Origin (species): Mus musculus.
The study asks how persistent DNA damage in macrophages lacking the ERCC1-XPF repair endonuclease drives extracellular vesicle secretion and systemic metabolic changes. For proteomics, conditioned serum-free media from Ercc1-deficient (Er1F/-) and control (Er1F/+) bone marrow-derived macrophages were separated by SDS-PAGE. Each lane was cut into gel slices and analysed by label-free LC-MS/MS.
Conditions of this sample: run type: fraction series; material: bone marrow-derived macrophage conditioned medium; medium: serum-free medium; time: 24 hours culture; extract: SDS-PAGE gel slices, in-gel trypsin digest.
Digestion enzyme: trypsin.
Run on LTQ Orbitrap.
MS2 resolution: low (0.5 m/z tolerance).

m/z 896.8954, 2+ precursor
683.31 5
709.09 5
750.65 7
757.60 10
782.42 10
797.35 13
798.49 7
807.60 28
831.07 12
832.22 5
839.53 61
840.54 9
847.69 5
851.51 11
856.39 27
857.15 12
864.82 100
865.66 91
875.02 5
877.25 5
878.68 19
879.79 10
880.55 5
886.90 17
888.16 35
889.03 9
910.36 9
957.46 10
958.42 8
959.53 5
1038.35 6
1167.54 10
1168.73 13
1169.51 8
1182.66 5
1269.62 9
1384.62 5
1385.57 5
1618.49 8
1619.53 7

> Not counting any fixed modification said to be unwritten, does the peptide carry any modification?
Yes, the peptide bears oxidation on M3.

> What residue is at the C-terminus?
Arginine, i.e. R.

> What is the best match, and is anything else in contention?
DNM[Oxidation]FSGSKINYTEDR
Confidence: firm
Runners-up: -

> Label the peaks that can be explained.
ion	m/z
y(5)	683.31
y(6)	797.35
y(7)	910.36
y(8)	1038.35
y(10)	1182.66
y(11)	1269.62
y(12)++	709.09
y(13)++	782.42
y(14)++	839.53
b(14)	1618.49
parent-H2O++	888.16
y(6) isotope	798.49
b(14) isotope	1619.53